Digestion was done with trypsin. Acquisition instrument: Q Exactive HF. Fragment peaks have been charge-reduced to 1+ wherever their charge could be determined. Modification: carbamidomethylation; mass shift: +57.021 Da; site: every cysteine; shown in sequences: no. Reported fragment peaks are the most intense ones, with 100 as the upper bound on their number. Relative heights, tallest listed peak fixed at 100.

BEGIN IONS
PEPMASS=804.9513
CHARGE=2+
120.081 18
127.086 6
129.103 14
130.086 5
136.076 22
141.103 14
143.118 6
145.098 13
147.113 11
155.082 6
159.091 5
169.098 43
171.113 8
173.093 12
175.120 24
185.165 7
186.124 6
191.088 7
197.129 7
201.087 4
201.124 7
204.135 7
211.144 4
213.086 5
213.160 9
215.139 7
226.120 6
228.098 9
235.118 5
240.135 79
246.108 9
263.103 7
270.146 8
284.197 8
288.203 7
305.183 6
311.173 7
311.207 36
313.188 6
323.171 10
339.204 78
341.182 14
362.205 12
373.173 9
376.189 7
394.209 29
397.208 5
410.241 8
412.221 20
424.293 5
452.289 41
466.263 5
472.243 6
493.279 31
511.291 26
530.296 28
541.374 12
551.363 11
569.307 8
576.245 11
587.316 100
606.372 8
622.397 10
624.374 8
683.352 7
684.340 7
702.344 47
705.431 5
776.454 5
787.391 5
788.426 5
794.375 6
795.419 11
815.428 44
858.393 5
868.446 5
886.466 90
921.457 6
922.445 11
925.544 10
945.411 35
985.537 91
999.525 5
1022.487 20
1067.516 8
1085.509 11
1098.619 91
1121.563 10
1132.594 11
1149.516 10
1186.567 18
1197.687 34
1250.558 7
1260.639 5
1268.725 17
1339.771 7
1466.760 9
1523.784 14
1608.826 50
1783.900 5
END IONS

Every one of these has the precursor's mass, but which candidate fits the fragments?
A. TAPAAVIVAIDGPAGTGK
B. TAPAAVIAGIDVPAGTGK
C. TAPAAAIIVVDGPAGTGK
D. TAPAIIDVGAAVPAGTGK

A

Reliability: high, 99%
What each peak is: 129.103 = y1-H2O | 130.086 = y1-NH3 | 141.103 = internal-AP-CO | 143.118 = internal-AV-CO | 145.098 = a2 | 147.113 = y1 | 155.082 = b2-H2O | 169.098 = internal-AP | 171.113 = internal-AV | 173.093 = b2 | 185.165 = internal-VI-CO | 186.124 = y2-H2O | 204.135 = y2 | 213.160 = internal-VI | 226.120 = internal-GPA | 240.135 = internal-APA | 270.146 = b3 | 284.197 = internal-AVI | 305.183 = y3 | 311.173 = internal-APAA | 313.188 = a4 | 323.171 = b4-H2O | 339.204 = internal-PAAV | 341.182 = b4 | 362.205 = y4 | 394.209 = b5-H2O | 412.221 = b5 | 452.289 = internal-PAAVI | 511.291 = b6 | 530.296 = y6 | 569.307 = y7-H2O | 587.316 = y7 | 624.374 = b7 | 702.344 = y8 | 705.431 = b8-H2O | 815.428 = y9 | 886.466 = y10 | 985.537 = y11 | 1098.619 = y12 | 1197.687 = y13 | 1268.725 = y14 | 1339.771 = y15